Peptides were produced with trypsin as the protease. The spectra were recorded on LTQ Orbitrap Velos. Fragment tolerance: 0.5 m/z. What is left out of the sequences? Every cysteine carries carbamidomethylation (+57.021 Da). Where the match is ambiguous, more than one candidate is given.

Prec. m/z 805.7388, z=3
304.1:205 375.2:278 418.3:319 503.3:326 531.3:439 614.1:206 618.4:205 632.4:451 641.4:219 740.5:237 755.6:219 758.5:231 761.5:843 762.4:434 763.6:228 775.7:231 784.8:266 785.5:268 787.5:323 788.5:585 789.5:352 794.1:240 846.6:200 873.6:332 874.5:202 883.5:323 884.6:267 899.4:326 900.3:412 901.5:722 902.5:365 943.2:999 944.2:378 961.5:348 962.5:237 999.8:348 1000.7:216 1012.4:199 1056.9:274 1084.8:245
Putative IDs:
* [Acetyl]-NFNLSGLLPEVVESIEEQAER: 0.90
Chemical formula: C105H167N27O38 | Calculated mass: 2414.1965 Da | Precursor error: -0.8 ppm | Intensity explained: 65% | Bonds covered: 12 of 20
Fragment ions: [(375.2, "y3"), (503.3, "y4"), (632.4, "y5"), (761.5, "y6"), (874.5, "y7"), (961.5, "y8"), (899.4, "y16^2"), (943.2, "y17^2"), (999.8, "y18^2"), (418.3, "b3"), (531.3, "b4"), (618.4, "b5"), (788.5, "b7"), (901.5, "b8"), (614.1, "b11^2"), (304.1, "b2 or y2"), (883.5, "b8-H2O or b16-H2O^2"), (1056.9, "y19^2 or b19^2"), (762.4, "y6+i"), (789.5, "b7+i"), (902.5, "b8+i"), (962.5, "y8+i")]